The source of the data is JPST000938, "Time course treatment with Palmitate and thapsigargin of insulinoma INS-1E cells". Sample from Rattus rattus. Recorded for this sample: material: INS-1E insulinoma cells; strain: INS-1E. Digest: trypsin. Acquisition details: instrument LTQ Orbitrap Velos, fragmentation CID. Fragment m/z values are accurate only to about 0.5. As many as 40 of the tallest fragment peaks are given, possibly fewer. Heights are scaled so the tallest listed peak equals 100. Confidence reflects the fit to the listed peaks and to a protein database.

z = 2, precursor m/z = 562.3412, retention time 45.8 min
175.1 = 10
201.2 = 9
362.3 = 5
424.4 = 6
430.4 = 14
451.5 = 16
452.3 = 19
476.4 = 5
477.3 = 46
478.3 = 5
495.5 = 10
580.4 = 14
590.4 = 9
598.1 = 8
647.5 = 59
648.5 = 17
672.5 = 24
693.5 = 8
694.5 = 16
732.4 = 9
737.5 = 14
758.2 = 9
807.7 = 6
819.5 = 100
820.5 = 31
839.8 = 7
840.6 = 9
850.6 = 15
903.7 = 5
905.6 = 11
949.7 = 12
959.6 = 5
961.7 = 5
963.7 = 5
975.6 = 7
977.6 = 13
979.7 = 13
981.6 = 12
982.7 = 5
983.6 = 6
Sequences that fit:
1) [iTRAQ8plex]-GDIFLVR	95%
Modified residues: an iTRAQ 8-plex tag on the N-terminus
Chemical formula: C45[13C]7H86N13[15N]O13
Backbone bonds with an ion: 6 of 6
Neutral mass: 1122.668 Da
Order not fixed by the main ion series: none
Annotated peaks:
- y1, 175.1
- b1, 362.3
- b2, 477.3
- b2 iso1, 478.3
- b3, 590.4
- y5, 647.5
- y5 iso1, 648.5
- b4, 737.5
- b5, 850.6
- b6, 949.7